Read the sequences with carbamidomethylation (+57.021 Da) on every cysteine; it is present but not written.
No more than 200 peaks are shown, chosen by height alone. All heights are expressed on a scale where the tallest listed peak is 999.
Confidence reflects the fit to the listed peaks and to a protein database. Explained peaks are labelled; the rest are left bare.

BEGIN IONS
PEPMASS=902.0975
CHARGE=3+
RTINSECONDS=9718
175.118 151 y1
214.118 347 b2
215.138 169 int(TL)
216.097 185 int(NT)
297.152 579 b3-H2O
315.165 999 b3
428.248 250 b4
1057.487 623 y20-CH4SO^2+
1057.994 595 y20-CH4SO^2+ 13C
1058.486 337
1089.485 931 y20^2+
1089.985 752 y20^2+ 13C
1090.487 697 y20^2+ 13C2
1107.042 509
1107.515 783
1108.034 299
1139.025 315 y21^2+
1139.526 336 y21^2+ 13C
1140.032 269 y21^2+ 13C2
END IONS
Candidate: VNTLVGSALEAVRGEQAEADDEQM[+15.9949]R
How sure: 60%
Measured neutral mass: 2703.271 Da

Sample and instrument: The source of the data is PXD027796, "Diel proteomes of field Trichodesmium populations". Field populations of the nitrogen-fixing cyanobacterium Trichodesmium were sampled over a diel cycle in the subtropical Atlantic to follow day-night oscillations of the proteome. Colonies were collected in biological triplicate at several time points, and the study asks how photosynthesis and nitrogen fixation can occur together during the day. The sample: organism: Trichodesmium; material: colonies of mixed morphology; setting: open ocean surface, subtropical Atlantic; extract: SDS protein extract, tryptic digest. Protease for the digest: trypsin. Measurements were performed with Q Exactive HF as the instrument.